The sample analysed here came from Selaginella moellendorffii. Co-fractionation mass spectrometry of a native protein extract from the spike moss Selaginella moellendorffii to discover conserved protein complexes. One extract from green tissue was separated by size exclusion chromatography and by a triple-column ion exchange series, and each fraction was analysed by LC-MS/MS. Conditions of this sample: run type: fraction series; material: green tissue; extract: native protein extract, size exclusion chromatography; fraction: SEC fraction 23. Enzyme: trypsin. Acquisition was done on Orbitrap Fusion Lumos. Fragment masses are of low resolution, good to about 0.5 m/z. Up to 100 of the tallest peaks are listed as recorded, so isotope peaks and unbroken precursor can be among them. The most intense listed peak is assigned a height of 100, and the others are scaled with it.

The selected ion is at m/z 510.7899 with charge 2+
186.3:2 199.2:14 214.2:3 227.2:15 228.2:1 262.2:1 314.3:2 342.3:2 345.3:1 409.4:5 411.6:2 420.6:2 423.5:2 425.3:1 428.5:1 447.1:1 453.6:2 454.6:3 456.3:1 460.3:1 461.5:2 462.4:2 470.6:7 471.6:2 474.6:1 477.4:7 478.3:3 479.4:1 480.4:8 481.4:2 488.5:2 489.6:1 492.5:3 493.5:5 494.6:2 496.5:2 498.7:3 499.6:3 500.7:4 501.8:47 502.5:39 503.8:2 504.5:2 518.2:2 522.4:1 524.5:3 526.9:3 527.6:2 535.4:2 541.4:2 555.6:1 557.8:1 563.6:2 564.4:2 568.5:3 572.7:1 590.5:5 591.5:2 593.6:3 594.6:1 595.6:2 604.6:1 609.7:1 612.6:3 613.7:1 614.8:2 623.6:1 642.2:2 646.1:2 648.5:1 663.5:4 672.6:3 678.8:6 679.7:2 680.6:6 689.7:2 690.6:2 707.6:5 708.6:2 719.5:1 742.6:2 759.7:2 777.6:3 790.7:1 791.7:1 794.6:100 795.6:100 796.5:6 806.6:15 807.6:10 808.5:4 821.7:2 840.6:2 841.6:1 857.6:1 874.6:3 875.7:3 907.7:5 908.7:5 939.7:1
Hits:
* LLSNLAFDK | 0.99
PTMs: none; Formula: C47H77N11O14; Bond coverage: 7 of 8; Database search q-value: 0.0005; Order not fixed by the main ion series: F7-D8
Annotated peaks: 199.2 (a2), 227.2 (b2), 409.4 (y3), 480.4 (y4), 481.4 (y4 isotope), 501.8 (precursor-H2O²⁺), 524.5 (b5-NH3), 541.4 (b5), 593.6 (y5), 612.6 (b6), 613.7 (b6 isotope), 707.6 (y6), 708.6 (y6 isotope), 777.6 (y7-NH3), 794.6 (y7), 874.6 (b8), 907.7 (y8)